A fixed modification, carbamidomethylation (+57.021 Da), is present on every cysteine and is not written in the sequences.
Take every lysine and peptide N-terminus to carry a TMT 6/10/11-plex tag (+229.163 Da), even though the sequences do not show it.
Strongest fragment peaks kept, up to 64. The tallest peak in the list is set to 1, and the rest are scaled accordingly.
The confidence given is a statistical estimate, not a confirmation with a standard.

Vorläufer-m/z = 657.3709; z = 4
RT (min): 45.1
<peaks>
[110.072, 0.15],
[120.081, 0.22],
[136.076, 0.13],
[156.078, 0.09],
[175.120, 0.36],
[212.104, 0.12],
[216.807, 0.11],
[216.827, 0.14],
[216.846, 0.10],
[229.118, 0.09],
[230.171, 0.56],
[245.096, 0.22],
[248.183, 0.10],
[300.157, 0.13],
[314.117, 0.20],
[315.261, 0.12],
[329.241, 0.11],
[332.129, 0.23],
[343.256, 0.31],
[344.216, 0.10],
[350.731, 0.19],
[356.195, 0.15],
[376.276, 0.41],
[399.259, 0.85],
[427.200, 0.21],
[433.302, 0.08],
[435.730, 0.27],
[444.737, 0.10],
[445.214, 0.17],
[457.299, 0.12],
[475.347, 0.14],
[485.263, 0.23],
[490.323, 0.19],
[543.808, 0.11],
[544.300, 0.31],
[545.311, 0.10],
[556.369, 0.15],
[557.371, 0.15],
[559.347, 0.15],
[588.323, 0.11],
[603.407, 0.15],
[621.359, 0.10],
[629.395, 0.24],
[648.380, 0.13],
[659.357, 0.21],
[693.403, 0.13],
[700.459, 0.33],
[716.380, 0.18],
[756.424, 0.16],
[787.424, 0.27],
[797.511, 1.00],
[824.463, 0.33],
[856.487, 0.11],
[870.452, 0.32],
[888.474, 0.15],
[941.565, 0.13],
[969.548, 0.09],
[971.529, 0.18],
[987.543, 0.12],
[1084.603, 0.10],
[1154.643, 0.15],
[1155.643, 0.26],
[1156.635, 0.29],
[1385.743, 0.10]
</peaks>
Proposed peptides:
1. GTEAAGATVVEAVPM[Oxidation]SLPPQVK (confident, 99%)
Elemental formula: C110[13C]8H198N26[15N]2O36S
Precursor mass error: +3.5 ppm
Cleavages seen: 12 of 21
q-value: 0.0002
Protein match: Alpha-1-antiproteinase (Serpina1, P17475)
Location: 362-383
Organism: Rattus norvegicus
Residues the ladder does not order: G1-A4, V10-V13, P14-L17
Annotation:
<peaks>
[110.072, 0.15] ?,
[120.081, 0.22] ?,
[136.076, 0.13] ?,
[156.078, 0.09] ?,
[175.120, 0.36] ?,
[212.104, 0.12] ?,
[216.807, 0.11] ?,
[216.827, 0.14] ?,
[216.846, 0.10] ?,
[229.118, 0.09] ?,
[230.171, 0.56] intact tag,
[245.096, 0.22] ?,
[248.183, 0.10] ?,
[300.157, 0.13] internal VEA,
[314.117, 0.20] internal PM[Oxidation]S-H2O,
[315.261, 0.12] ?,
[329.241, 0.11] ?,
[332.129, 0.23] internal PM[Oxidation]S,
[343.256, 0.31] ?,
[344.216, 0.10] ?,
[350.731, 0.19] y_4++,
[356.195, 0.15] ?,
[376.276, 0.41] y_1,
[399.259, 0.85] y_5++,
[427.200, 0.21] ?,
[433.302, 0.08] ?,
[435.730, 0.27] ?,
[444.737, 0.10] ?,
[445.214, 0.17] internal PM[Oxidation]SL,
[457.299, 0.12] ?,
[475.347, 0.14] y_2,
[485.263, 0.23] ?,
[490.323, 0.19] ?,
[543.808, 0.11] ?,
[544.300, 0.31] ?,
[545.311, 0.10] ?,
[556.369, 0.15] ?,
[557.371, 0.15] ?,
[559.347, 0.15] ?,
[588.323, 0.11] b_4,
[603.407, 0.15] y_3,
[621.359, 0.10] y_9++,
[629.395, 0.24] ?,
[648.380, 0.13] ?,
[659.357, 0.21] b_5,
[693.403, 0.13] ?,
[700.459, 0.33] y_4,
[716.380, 0.18] b_6,
[756.424, 0.16] ?,
[787.424, 0.27] b_7,
[797.511, 1.00] y_5,
[824.463, 0.33] ?,
[856.487, 0.11] ?,
[870.452, 0.32] b_8-H2O,
[888.474, 0.15] b_8,
[941.565, 0.13] ?,
[969.548, 0.09] ?,
[971.529, 0.18] ?,
[987.543, 0.12] b_9,
[1084.603, 0.10] ?,
[1154.643, 0.15] ?,
[1155.643, 0.26] ?,
[1156.635, 0.29] ?,
[1385.743, 0.10] b_13
</peaks>

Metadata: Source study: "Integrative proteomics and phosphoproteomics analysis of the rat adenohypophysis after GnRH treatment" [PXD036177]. The sample analysed here came from Rattus norvegicus. Experimental condition: material: adenohypophysis; multiplexed conditions: negative control and GnRH (gonadorelin) treated. Peptides were produced with trypsin as the protease. How were the spectra acquired? On Q Exactive HF, using HCD.